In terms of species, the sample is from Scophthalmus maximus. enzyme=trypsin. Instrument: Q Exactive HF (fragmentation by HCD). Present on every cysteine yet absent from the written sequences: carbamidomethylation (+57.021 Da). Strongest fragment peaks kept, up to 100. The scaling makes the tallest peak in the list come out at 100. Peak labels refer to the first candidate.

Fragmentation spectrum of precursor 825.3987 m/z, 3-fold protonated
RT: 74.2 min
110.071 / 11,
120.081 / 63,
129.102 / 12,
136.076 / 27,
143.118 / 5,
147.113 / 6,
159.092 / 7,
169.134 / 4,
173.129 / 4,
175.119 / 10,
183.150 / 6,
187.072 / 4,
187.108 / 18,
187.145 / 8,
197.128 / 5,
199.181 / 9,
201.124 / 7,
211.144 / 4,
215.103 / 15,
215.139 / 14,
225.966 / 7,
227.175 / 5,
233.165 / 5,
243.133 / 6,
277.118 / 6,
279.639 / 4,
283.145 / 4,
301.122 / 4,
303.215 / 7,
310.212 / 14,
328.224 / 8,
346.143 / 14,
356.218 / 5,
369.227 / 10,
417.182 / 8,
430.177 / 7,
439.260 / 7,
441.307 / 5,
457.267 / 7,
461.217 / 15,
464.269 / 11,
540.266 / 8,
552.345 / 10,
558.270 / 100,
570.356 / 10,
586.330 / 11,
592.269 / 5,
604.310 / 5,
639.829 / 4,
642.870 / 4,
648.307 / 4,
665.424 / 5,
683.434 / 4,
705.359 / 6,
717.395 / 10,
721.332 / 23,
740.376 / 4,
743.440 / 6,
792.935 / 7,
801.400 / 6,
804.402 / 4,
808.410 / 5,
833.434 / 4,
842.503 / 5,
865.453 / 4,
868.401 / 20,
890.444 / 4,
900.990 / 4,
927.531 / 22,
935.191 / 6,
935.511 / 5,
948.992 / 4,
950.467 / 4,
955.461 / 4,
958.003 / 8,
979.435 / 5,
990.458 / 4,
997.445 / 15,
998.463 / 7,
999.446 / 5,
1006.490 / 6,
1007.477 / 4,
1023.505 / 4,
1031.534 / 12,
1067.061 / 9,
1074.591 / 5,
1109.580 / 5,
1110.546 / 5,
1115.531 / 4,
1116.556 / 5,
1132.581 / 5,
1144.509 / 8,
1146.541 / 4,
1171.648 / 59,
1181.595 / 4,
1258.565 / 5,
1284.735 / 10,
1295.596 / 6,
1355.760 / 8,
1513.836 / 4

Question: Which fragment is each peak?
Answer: 147.113 y1; 461.217 y4; 558.270 y5; 279.639 y5++; 721.332 y6; 868.401 y7; 997.445 y8; 1144.509 y9; 1258.565 y10; 215.139 b2; 328.224 b3; 441.307 b4; 570.356 b5; 683.434 b6; 129.102 y1-H2O; 979.435 y8-H2O; 197.128 b2-H2O; 310.212 b3-H2O; 552.345 b5-H2O; 665.424 b6-H2O; 187.145 a2; 356.218 int ILE; 457.267 int TILE; 120.081 immonium F; 136.076 immonium Y

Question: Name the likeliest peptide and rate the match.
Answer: LTILEIGCGTGTNFEFYPPGCK
Assignment confidence: confident

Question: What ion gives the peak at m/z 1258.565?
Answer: Peak at m/z 1258.565, assigned y10: the last 10 residues (NFEFYPPGCK), charge 1+.

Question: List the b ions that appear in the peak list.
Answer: b2, b3, b4, b5 and b6.